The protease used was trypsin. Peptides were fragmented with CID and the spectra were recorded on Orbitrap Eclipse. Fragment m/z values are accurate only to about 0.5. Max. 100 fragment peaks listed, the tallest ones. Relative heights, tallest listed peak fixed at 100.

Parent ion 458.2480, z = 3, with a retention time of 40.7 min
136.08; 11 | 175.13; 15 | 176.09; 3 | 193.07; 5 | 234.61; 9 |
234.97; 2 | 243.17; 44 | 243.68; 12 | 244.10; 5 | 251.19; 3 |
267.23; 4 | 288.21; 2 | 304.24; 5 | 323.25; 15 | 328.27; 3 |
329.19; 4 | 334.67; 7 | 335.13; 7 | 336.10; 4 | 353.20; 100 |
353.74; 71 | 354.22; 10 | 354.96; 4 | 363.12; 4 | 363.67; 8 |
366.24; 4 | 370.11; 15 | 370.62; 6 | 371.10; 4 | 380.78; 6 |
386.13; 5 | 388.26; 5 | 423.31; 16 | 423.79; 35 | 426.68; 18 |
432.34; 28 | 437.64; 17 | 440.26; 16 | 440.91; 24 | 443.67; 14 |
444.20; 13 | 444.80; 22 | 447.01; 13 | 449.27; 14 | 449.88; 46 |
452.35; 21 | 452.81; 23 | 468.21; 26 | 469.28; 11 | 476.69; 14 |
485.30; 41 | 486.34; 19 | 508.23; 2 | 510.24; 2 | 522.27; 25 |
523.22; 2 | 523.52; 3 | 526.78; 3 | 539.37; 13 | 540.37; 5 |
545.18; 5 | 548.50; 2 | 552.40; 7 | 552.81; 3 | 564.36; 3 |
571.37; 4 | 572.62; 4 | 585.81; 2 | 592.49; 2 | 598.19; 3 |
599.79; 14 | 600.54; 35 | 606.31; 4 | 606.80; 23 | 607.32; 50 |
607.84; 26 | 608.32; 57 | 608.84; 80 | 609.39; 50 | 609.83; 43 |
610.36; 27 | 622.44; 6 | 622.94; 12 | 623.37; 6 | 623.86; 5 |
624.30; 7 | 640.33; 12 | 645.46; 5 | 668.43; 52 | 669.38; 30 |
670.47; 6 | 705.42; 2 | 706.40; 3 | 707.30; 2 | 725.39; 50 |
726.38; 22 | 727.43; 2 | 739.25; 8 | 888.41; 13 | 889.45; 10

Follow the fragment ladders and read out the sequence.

The precursor at m/z 458.2480, charge 3+, has a neutral mass of 1371.722 Da.

From the C-terminus, the y series, with water plus one proton (19.018) as its origin:
y1 175.13: +156.11 = R
y3 388.26: +213.13 = a gap that could be G + R, or N + V
y4 485.30: +97.04 = P
y6 705.42: +220.12 = a gap that could be G + Y
Gap between the last y ion and the whole peptide (MH+): 667.31 = a stretch of undetermined residues

From a start of one proton (1.007), the b ions read from the N-terminal end:
b1 468.21: +467.20 = Y with the terminal +304.21
b2 539.37: +71.16 = A
b3 668.43: +129.06 = E
b4 725.39: +56.96 = G
b5 888.41: +163.02 = Y

These steps get as far as (+304.21)-YAEGYP(213.13 Da)R, leaving the gaps open.

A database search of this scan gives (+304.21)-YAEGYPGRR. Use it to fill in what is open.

213.13: GR, 213.123 by calculation
Whole peptide: calculated 1371.722 Da, measured 1371.722.

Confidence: 0.99
Peak identities: {"y6^2": 353.20, "b3": 668.43, "b4": 725.39, "y4^2": 243.17, "y4": 485.30, "b3 M+1": 669.38, "b1": 468.21, "b4 M+1": 726.38, "prec-H2O^3": 452.35, "a1": 440.26, "y1": 175.13, "b8^2": 599.79, "b2": 539.37, "b5": 888.41, "a3": 640.33, "imm. Y": 136.08, "b4^2": 363.67, "y3": 388.26, "b2 M+1": 540.37, "y6": 705.42}